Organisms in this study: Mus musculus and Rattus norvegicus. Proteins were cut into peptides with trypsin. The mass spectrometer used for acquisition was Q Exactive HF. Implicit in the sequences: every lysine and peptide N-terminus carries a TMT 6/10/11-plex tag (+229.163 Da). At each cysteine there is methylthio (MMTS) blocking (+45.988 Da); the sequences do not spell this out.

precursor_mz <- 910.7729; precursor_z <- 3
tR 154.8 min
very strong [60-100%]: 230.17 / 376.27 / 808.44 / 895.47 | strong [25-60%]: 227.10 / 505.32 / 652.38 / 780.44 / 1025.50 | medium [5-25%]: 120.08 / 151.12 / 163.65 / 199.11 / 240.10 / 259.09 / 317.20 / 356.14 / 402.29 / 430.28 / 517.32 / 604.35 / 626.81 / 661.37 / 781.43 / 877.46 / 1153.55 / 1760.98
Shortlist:
* SLSSGFSPEEAQQQDEEFEK (prob. 99%)
Modified residues: only the fixed ones | Formula: C112[13C]8H182N26[15N]2O44 | Calculated mass: 2729.3074 Da | Error: -3.8 ppm | Matched intensity: 92% | Bonds covered: 13 of 19 | Neutral mass: 2729.297 Da | Residues the ladder does not order: P8-Q13, D15-E16
Explained peaks: y1 = 376.27 | y2 = 505.32 | y3 = 652.38 | y4 = 781.43 | y6 = 1025.50 | y7 = 1153.55 | b1 = 317.20 | b2 = 430.28 | b3 = 517.32 | b4 = 604.35 | b5 = 661.37 | b6 = 808.44 | b7 = 895.47 | b7-18 = 877.46 | a2 = 402.29 | a6 = 780.44 | PE-28 internal = 199.11 | PE internal = 227.10 | EE internal = 259.09 | PEE internal = 356.14 | imm. F = 120.08 | whole tag = 230.17